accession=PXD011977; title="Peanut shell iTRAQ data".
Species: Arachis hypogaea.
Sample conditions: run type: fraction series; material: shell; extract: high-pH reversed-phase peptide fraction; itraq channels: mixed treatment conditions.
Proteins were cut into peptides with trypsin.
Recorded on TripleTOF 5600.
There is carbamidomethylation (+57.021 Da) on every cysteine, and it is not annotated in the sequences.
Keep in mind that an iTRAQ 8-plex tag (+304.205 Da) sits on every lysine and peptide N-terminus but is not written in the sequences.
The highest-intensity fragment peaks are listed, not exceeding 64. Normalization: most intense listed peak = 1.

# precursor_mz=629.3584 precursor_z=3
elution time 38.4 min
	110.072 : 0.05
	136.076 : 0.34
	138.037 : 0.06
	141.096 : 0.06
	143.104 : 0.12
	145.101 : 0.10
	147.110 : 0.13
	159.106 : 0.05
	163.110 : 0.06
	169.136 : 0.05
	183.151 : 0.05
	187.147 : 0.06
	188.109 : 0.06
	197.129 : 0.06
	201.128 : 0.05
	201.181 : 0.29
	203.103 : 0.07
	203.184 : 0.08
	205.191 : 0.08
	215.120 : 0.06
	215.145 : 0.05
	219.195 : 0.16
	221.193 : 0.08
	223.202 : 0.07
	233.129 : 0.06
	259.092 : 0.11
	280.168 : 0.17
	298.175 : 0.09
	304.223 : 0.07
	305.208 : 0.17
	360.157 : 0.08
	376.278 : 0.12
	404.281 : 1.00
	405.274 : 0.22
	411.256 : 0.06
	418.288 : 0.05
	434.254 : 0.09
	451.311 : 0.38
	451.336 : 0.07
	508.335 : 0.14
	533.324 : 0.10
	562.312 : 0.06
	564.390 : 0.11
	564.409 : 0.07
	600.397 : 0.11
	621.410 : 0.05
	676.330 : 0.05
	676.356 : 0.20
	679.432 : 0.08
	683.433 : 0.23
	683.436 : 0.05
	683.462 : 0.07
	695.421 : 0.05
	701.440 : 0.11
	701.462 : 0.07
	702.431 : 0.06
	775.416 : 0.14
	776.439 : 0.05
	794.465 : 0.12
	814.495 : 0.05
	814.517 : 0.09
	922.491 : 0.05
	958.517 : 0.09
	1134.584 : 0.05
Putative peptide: EQNVFETLIGK
Est. probability: 0.99
Not ruled out: none
Modifications: only the fixed ones | Mass error: -12.5 ppm | Matched intensity: 16% | Cleavages seen: 8 of 10 | Measured neutral mass: 1885.053 Da
Fragment ions:
	110.072 : 0.05 <unknown>
	136.076 : 0.34 <unknown>
	138.037 : 0.06 <unknown>
	141.096 : 0.06 <unknown>
	143.104 : 0.12 <unknown>
	145.101 : 0.10 <unknown>
	147.110 : 0.13 <unknown>
	159.106 : 0.05 <unknown>
	163.110 : 0.06 <unknown>
	169.136 : 0.05 <unknown>
	183.151 : 0.05 <unknown>
	187.147 : 0.06 <unknown>
	188.109 : 0.06 <unknown>
	197.129 : 0.06 <unknown>
	201.128 : 0.05 <unknown>
	201.181 : 0.29 <unknown>
	203.103 : 0.07 <unknown>
	203.184 : 0.08 <unknown>
	205.191 : 0.08 <unknown>
	215.120 : 0.06 <unknown>
	215.145 : 0.05 <unknown>
	219.195 : 0.16 <unknown>
	221.193 : 0.08 <unknown>
	223.202 : 0.07 <unknown>
	233.129 : 0.06 <unknown>
	259.092 : 0.11 <unknown>
	280.168 : 0.17 <unknown>
	298.175 : 0.09 <unknown>
	304.223 : 0.07 <unknown>
	305.208 : 0.17 <unknown>
	360.157 : 0.08 <unknown>
	376.278 : 0.12 <unknown>
	404.281 : 1.00 <unknown>
	405.274 : 0.22 <unknown>
	411.256 : 0.06 <unknown>
	418.288 : 0.05 <y5^2>
	434.254 : 0.09 <b1>
	451.311 : 0.38 <y1>
	451.336 : 0.07 <unknown>
	508.335 : 0.14 <y2>
	533.324 : 0.10 <unknown>
	562.312 : 0.06 <b2>
	564.390 : 0.11 <unknown>
	564.409 : 0.07 <unknown>
	600.397 : 0.11 <unknown>
	621.410 : 0.05 <unknown>
	676.330 : 0.05 <unknown>
	676.356 : 0.20 <b3>
	679.432 : 0.08 <unknown>
	683.433 : 0.23 <unknown>
	683.436 : 0.05 <unknown>
	683.462 : 0.07 <unknown>
	695.421 : 0.05 <unknown>
	701.440 : 0.11 <unknown>
	701.462 : 0.07 <unknown>
	702.431 : 0.06 <unknown>
	775.416 : 0.14 <b4>
	776.439 : 0.05 <unknown>
	794.465 : 0.12 <unknown>
	814.495 : 0.05 <unknown>
	814.517 : 0.09 <unknown>
	922.491 : 0.05 <b5>
	958.517 : 0.09 <unknown>
	1134.584 : 0.05 <b7-H2O>